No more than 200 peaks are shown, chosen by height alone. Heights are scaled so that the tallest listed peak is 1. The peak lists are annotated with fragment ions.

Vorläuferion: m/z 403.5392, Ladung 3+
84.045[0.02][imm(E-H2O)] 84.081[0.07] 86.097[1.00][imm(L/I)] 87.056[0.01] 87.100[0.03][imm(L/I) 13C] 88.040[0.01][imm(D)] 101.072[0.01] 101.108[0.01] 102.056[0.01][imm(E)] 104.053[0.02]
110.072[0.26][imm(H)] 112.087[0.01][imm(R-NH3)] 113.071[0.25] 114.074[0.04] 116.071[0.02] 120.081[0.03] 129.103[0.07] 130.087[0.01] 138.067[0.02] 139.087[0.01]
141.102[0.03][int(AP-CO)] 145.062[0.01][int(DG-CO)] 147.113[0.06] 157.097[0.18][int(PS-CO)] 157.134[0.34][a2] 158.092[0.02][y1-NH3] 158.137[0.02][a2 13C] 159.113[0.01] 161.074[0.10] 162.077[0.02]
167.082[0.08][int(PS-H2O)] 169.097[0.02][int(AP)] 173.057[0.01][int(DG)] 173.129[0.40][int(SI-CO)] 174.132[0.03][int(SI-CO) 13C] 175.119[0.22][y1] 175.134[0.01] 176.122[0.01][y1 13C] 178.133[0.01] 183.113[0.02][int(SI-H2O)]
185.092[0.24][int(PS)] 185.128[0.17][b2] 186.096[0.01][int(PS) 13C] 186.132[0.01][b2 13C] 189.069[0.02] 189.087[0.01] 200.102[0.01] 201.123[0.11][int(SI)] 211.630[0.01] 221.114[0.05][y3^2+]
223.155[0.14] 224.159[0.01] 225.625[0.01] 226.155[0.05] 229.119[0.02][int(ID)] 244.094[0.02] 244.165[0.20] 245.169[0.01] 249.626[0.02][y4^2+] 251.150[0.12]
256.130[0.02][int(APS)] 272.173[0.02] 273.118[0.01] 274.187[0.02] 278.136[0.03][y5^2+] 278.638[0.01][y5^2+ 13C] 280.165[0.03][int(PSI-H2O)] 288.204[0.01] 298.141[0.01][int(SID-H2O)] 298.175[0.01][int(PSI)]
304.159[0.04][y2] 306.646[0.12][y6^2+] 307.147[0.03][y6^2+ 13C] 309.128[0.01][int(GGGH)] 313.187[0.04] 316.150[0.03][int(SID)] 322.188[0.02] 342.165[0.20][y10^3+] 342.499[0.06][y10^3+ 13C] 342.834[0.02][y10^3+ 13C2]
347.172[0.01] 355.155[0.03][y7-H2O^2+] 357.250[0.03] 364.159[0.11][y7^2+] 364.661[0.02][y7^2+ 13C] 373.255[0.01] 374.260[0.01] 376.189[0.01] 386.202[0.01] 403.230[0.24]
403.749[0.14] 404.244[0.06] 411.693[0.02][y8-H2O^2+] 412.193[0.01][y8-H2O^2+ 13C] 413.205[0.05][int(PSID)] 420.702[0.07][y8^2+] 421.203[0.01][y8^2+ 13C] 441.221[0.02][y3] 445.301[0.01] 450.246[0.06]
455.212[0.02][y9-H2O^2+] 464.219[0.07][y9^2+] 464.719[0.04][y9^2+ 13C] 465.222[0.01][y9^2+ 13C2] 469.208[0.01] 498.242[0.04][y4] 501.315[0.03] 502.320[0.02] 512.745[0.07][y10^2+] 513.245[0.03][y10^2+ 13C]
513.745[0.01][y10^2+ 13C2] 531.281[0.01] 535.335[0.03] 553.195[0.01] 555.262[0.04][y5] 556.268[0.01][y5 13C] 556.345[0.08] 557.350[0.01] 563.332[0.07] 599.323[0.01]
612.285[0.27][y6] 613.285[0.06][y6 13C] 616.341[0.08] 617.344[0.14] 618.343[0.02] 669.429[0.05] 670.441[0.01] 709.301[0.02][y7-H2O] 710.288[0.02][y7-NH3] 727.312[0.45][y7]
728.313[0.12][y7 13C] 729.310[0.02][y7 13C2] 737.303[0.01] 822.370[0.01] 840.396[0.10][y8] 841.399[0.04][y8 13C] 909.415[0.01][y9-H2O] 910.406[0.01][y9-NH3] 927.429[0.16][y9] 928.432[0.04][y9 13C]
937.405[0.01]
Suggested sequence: IAPSIDGGGHER - 0.99
Modified residues: none
Mass error: +1.0 ppm
Intensity explained: 69%
Backbone bonds with an ion: 10 of 11
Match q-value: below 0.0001
From protein: Cysteine desulfurase IscS (iscS, Q1D2G6)
Residues: 279-290
Protein's organism: Myxococcus xanthus

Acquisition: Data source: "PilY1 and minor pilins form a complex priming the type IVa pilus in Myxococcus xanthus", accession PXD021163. The sample material stems from Myxococcus xanthus DK 1622. The digesting enzyme was trypsin. These spectra were measured on Q Exactive.